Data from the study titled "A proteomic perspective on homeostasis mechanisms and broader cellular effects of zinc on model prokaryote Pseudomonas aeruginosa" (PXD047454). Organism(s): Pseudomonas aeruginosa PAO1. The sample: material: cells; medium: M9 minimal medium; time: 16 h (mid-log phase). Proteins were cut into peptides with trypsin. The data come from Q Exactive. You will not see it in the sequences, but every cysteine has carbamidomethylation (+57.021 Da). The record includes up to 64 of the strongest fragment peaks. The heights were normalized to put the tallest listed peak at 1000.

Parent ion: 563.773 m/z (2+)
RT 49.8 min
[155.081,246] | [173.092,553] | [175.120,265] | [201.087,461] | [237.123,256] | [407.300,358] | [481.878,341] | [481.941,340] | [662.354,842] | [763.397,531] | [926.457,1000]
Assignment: AEYTSSIAER
Probability: 90%
Competing matches: none
Elemental formula: C47H75N13O19; Calculated monoisotopic mass: 1125.5302 Da; Bond coverage: 4 of 9; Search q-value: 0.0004; Species: Pseudomonas aeruginosa; Order not fixed by the main ion series: A1-E2, S5-E9
Peak assignments: y1+ +R at 175.12 | y6+ at 662.35 | y7+ +T at 763.40 | y8+ +Y at 926.46 | b2+ +AE at 201.09 | a2+ at 173.09